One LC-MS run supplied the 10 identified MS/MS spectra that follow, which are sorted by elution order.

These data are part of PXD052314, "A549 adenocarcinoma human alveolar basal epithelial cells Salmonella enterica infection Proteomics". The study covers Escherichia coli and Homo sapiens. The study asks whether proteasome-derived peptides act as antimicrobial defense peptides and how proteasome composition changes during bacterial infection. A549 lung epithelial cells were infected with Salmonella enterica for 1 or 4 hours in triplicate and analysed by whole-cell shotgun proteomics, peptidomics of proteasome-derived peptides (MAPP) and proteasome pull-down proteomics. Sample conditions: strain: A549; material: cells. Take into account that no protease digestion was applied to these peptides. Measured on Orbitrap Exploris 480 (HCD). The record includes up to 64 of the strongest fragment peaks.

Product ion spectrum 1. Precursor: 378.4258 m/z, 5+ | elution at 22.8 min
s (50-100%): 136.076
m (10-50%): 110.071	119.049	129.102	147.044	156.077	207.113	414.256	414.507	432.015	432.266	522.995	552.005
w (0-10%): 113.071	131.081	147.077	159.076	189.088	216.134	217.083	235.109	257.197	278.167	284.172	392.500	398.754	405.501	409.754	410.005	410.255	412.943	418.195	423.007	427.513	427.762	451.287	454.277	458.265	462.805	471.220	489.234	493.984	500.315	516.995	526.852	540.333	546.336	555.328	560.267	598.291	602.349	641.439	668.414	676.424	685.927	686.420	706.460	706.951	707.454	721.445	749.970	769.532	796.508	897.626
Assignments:
- 156.077: y1
- 284.172: y2
- 454.277: y4
- 555.328: y5
- 278.167: y5++
- 668.414: y6
- 796.508: y7
- 398.754: y7++
- 462.805: y8++
- 526.852: y9++
- 412.943: y11+++
- 676.424: y12++
- 451.287: y12+++
- 493.984: y13+++
- 522.995: y14+++
- 552.005: y15+++
- 235.109: b2
- 602.349: b11-NH3++
- 207.113: a2
- 131.081: int AS-CO
- 159.076: int AS
- 216.134: int SK
- 257.197: int KK
- 418.195: int SSKD
- 110.071: imm(H)
- 136.076: imm(Y)
Possible sequences:
1) YASSKDAIKKKLTGIKH [99%]
Modifications: none; Precursor mass error: -0.8 ppm; Taxon: Homo sapiens

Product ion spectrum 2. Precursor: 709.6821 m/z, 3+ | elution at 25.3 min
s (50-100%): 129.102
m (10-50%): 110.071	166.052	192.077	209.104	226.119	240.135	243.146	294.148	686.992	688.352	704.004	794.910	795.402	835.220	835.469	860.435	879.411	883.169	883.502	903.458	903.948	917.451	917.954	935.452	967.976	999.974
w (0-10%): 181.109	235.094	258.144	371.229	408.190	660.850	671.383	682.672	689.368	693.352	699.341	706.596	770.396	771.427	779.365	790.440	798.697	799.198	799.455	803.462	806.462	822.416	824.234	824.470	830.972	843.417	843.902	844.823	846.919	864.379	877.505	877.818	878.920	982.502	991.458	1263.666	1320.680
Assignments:
- 166.052: y1
- 294.148: y2
- 408.190: y3
- 864.379: y8
- 779.365: y14++
- 878.920: y16++
- 935.452: y17++
- 999.974: y18++
- 258.144: b2
- 371.229: b3
- 671.383: b6
- 1263.666: b11
- 1320.680: b12
- 660.850: b12++
- 794.910: b15++
- 860.435: b16++
- 917.451: b17++
- 903.458: y17-CH4SO++
- 967.976: y18-CH4SO++
- 991.458: y18-NH3++
- 240.135: b2-H2O
- 688.352: parent-CH4SO+++
- 704.004: parent-NH3+++
- 917.954: b17++ isotope
Possible sequences:
1) KELAQTTRTAYGPNGMNKM[Oxidation] [99%]
Modifications: oxidation on M19; Precursor mass error: -0.2 ppm; Taxon: Homo sapiens

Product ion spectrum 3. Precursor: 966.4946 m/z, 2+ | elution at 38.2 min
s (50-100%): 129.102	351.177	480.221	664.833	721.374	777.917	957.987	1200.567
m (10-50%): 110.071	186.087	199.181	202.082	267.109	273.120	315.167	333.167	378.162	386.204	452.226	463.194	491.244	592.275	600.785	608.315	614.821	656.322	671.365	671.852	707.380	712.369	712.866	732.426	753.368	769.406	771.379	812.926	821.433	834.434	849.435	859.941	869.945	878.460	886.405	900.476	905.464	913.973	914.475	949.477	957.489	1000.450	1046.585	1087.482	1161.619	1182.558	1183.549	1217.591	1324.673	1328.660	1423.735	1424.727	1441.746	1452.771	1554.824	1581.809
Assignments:
- 378.162: y4
- 491.244: y5
- 732.426: y7
- 1046.585: y10
- 1161.619: y11
- 1324.673: y12
- 1452.771: y13
- 1581.809: y14
- 859.941: y15++
- 351.177: b3
- 480.221: b4
- 608.315: b5
- 771.379: b6
- 886.405: b7
- 1000.450: b8
- 1087.482: b9
- 1200.567: b10
- 600.785: b10++
- 1328.660: b11
- 664.833: b11++
- 1441.746: b12
- 721.374: b12++
- 1554.824: b13
- 777.917: b13++
- 821.433: b14++
- 878.460: b15++
- 913.973: b16++
- 273.120: y3-H2O
- 333.167: b3-H2O
- 463.194: b4-NH3
- 753.368: b6-H2O
- 1182.558: b10-H2O
- 1183.549: b10-NH3
- 592.275: b10-NH3++
- 656.322: b11-NH3++
- 1423.735: b12-H2O
- 1424.727: b12-NH3
- 712.369: b12-H2O++
- 712.866: b12-NH3++
- 769.406: b13-NH3++
- 812.926: b14-NH3++
- 869.945: b15-NH3++
- 905.464: b16-NH3++
- 452.226: a4
- 957.489: parent-H2O++
- 957.987: parent-NH3++
- 186.087: int NA
- 202.082: int NS
- 267.109: int HE
- 315.167: int NSL
- 386.204: int ISNA
- 110.071: imm(H)
- 914.475: b16++ isotope
Possible sequences:
1) VNHEKYDNSLKIISNAS [99%]
Modifications: none; Precursor mass error: -0.1 ppm; Taxon: Homo sapiens

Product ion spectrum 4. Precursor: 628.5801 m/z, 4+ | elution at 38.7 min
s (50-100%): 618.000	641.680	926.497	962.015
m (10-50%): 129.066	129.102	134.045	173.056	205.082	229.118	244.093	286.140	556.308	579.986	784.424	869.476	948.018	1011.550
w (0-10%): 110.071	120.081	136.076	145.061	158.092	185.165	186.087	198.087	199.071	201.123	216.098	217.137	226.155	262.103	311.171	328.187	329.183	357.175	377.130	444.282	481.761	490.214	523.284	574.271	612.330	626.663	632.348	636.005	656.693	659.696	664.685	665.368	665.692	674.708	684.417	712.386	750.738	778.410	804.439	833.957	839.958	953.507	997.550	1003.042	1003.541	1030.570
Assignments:
- 134.045: y1
- 205.082: y2
- 262.103: y3
- 377.130: y4
- 490.214: y5
- 784.424: b14++
- 523.284: b14+++
- 833.957: b15++
- 556.308: b15+++
- 869.476: b16++
- 579.986: b16+++
- 926.497: b17++
- 618.000: b17+++
- 962.015: b18++
- 641.680: b18+++
- 1011.550: b19++
- 674.708: b19+++
- 750.738: b21+++
- 244.093: y3-H2O
- 953.507: b18-NH3++
- 1003.042: b19-NH3++
- 217.137: a2
- 129.066: int GA
- 145.061: int GS
- 158.092: int AN-CO
- 173.056: int DG
- 186.087: int AN
- 201.123: int LD-CO
- 226.155: int KP
- 229.118: int LD
- 286.140: int DVA
- 328.187: int VLD
- 357.175: int LDGA
- 1003.541: b19-NH3++ isotope
Possible sequences:
1) MIKKPRPTRAEGSDVANAVLDGAD [90%]
Modifications: none; Precursor mass error: +0.1 ppm; Taxon: Homo sapiens

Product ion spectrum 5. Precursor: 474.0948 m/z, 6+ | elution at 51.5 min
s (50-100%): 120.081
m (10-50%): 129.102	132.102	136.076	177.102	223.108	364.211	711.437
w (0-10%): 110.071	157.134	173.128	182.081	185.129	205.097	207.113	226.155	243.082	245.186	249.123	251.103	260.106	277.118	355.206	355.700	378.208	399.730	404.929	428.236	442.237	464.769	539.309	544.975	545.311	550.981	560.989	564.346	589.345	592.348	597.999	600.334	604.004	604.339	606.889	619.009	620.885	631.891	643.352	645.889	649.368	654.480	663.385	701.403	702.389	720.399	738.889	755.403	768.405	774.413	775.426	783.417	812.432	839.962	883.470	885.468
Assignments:
- 132.102: y1
- 245.186: y2
- 711.437: y12++
- 560.989: y14+++
- 604.004: y15+++
- 129.102: b2++
- 592.348: b5
- 755.403: b6
- 378.208: b6++
- 883.470: b8
- 442.237: b8++
- 157.134: int IA-CO
- 177.102: int GF-CO
- 185.129: int IA
- 205.097: int GF
- 223.108: int SY-CO
- 226.155: int PK
- 249.123: int TF
- 251.103: int SY
- 260.106: int MQ
- 277.118: int FE
- 110.071: imm(H)
- 120.081: imm(F)
- 136.076: imm(Y)
- 604.339: y15+++ isotope
Possible sequences:
1) KKTFSYAGFEMQPKKYHNPKIALL [90%]
Modifications: none; Precursor mass error: -0.1 ppm; Taxon: Homo sapiens

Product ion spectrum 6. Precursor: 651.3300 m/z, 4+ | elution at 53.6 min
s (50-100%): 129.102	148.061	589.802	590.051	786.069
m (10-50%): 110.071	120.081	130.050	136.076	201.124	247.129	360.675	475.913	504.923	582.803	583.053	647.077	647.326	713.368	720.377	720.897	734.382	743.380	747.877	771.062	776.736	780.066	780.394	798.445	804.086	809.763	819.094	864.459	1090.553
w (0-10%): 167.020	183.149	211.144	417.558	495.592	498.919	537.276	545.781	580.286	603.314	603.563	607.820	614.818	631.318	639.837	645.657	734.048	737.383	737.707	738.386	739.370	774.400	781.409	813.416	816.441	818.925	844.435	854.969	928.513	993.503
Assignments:
- 148.061: y1
- 247.129: y2
- 864.459: y7
- 993.503: y8
- 1090.553: y9
- 545.781: y9++
- 130.050: b1
- 360.675: b5++
- 639.837: b10++
- 713.368: b11++
- 475.913: b11+++
- 504.923: b12+++
- 537.276: b13+++
- 580.286: b14+++
- 743.380: b18+++
- 786.069: b19+++
- 819.094: b20+++
- 631.318: b10-NH3++
- 747.877: b12-H2O++
- 647.077: parent-NH3++++
- 120.081: imm(F)
- 136.076: imm(Y)
- 647.326: parent-NH3++++ isotope
Possible sequences:
1) [Acetyl]-SRRYDSRTTIFSPEGRLYQVE [99%]
Modifications: acetylation on the N-terminus; Precursor mass error: -1.0 ppm; Taxon: Homo sapiens

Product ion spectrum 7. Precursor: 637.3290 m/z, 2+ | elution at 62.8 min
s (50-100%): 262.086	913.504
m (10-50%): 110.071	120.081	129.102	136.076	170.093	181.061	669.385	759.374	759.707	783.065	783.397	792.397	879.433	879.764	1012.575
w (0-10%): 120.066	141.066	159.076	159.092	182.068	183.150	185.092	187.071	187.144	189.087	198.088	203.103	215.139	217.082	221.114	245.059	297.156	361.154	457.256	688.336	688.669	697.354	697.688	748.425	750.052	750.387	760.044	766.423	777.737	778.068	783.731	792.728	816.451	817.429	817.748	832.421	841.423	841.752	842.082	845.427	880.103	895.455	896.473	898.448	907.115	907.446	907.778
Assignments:
- 669.385: y5
- 816.451: y6
- 913.504: y7
- 457.256: y7++
- 1012.575: y8
- 262.086: b2
- 361.154: b3
- 896.473: y7-NH3
- 198.088: b2-CH4SO
- 245.059: b2-NH3
- 297.156: b3-CH4SO
- 748.425: int PFPRLH
- 110.071: imm(H)
- 120.081: imm(F)
Possible sequences:
1) NM[Oxidation]VPFPRLHF [90%]
Modifications: oxidation on M2; Precursor mass error: -0.2 ppm

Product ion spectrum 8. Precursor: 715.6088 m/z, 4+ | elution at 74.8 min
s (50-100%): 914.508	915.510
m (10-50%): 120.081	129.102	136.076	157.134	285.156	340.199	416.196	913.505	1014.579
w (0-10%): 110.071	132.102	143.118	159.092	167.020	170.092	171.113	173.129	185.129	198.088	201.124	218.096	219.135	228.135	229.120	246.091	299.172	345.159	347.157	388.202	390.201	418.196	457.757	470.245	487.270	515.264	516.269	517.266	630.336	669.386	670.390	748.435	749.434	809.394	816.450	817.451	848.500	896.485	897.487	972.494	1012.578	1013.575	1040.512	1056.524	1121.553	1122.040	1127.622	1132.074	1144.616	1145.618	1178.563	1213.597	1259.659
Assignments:
- 132.102: y1
- 219.135: y2
- 185.129: b2
- 299.172: b3
- 630.336: b6
- 1132.074: b19++
- 1213.597: b20++
- 201.124: y2-H2O
- 157.134: a2
- 120.081: imm(F)
- 136.076: imm(Y)
Possible sequences:
1) AINMVTEEDKRTLRDIETFYNTSI [90%]
Modifications: none; Precursor mass error: -2.1 ppm; Taxon: Homo sapiens

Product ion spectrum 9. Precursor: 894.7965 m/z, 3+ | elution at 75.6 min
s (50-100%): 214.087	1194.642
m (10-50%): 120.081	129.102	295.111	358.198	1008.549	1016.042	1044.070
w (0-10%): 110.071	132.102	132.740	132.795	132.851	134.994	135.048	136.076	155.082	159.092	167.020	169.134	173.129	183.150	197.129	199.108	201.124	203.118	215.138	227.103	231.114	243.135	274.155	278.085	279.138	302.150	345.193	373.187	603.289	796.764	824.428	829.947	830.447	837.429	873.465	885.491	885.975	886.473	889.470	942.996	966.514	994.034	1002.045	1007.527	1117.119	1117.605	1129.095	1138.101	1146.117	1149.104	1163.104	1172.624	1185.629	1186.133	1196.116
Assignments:
- 132.102: y1
- 358.198: y3
- 1008.549: y18++
- 1044.070: y19++
- 1117.605: y20++
- 1146.117: y21++
- 1194.642: y22++
- 796.764: y22+++
- 295.111: b2
- 1163.104: b21++
- 243.135: y2-H2O
- 1172.624: y10-NH3
- 1185.629: y22-H2O++
- 1186.133: y22-NH3++
- 231.114: b2-CH4SO
- 873.465: parent-CH4SO+++
- 155.082: int PG
- 169.134: int VP-CO
- 173.129: int TV-CO
- 197.129: int VP
- 199.108: int PE-CO
- 201.124: int TV
- 215.138: int LT
- 227.103: int PE
- 302.150: int PGF
- 373.187: int PGFA
- 120.081: imm(F)
- 136.076: imm(Y)
Possible sequences:
1) FM[Oxidation]PGFAPLTSRGSQQYRALTVPEL [90%]
Modifications: oxidation on M2; Precursor mass error: +1.5 ppm

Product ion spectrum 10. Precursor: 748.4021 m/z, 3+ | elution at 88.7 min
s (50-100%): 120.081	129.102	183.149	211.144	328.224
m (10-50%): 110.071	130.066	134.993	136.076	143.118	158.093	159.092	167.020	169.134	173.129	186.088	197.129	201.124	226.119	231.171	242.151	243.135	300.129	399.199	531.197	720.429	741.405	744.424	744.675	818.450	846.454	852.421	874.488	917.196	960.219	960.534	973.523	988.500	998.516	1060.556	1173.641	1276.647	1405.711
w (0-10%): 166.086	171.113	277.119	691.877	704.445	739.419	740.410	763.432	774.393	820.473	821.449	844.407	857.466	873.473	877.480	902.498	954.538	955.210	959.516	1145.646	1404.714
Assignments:
- 231.171: y2
- 328.224: y3
- 186.088: b2
- 300.129: b3
- 399.199: b4
- 739.419: b7
- 973.523: b9
- 1060.556: b10
- 1173.641: b11
- 1276.647: b12
- 1404.714: b13
- 852.421: b16++
- 857.466: y16-H2O++
- 998.516: b19-NH3++
- 158.093: a2
- 1145.646: a11
- 136.076: imm(Y)
- 1405.711: b13 isotope
Possible sequences:
1) NANVLARYASICQQNGIVPIV [99%]
Modifications: none; Precursor mass error: -2.1 ppm